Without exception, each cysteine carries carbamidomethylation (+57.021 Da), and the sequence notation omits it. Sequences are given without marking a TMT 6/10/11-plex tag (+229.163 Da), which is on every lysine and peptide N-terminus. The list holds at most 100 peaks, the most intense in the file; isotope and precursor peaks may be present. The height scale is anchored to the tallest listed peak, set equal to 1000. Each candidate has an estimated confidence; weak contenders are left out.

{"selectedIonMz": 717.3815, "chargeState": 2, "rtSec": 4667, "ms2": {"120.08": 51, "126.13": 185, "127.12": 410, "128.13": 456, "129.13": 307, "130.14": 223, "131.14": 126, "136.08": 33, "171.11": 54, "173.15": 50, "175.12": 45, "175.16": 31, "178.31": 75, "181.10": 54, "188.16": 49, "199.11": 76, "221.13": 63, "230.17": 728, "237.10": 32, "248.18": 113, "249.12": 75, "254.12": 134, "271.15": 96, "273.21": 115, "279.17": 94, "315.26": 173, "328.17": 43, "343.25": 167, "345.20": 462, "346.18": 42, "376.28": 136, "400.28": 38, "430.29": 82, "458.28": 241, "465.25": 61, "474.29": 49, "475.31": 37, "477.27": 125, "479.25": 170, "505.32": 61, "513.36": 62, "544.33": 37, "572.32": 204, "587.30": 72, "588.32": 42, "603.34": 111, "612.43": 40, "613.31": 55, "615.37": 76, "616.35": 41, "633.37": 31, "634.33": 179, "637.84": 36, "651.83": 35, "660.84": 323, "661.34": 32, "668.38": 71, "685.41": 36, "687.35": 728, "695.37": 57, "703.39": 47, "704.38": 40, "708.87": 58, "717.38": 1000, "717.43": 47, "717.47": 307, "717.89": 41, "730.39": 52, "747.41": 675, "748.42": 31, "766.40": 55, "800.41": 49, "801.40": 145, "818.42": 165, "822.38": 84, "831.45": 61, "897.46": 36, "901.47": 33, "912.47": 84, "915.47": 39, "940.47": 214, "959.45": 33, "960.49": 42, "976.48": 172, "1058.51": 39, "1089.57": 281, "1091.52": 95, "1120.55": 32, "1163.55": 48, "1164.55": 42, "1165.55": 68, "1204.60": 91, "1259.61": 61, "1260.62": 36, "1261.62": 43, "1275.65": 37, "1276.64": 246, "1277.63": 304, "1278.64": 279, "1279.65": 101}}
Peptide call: DINDNRPTFL (99%)
Mods: only the fixed ones; Formula: C60[13C]4H101N16[15N]O20; Calculated monoisotopic mass: 1432.7513 Da; Error: -2.0 ppm; Matched intensity: 61%; Taxon: Mus musculus; Neutral mass: 1432.748 Da; Specificity: one end was not made by the enzyme; Order not fixed by the main ion series: P7-T8
Peak assignments:
ion	m/z
immonium F	120.08
tag reporter	126.13
tag reporter	127.12
tag reporter	128.13
tag reporter	129.13
tag reporter	130.14
tag reporter	131.14
int PT-CO	171.11
int PT-H2O	181.10
int PT	199.11
int TF-CO	221.13
whole tag	230.17
int TF	249.12
int NR	271.15
y2+	279.17
int PTF-H2O	328.17
b1+	345.20
int PTF	346.18
a2+	430.29
b2+	458.28
y4+	477.27
b6++	479.25
a3+	544.33
b3+	572.32
y5-H2O+	615.37
y5-NH3+	616.35
y5+	633.37
b9++	651.83
b4+	687.35
p-NH3++	708.87
p++	717.38
p++ isotope	717.89
y6-NH3+	730.39
y6+	747.41
y6+ isotope	748.42
b5+	801.40
b6-NH3+	940.47
y8-NH3+	959.45
y8+	976.48
y9+	1089.57

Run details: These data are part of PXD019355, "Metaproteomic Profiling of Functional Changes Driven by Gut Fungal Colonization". Taxonomy: Mus musculus. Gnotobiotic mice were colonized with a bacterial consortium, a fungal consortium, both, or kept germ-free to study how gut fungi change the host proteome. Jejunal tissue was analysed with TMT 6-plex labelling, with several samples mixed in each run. For digestion, trypsin was used. Fragment spectra were generated by HCD and measured on Orbitrap Fusion Lumos.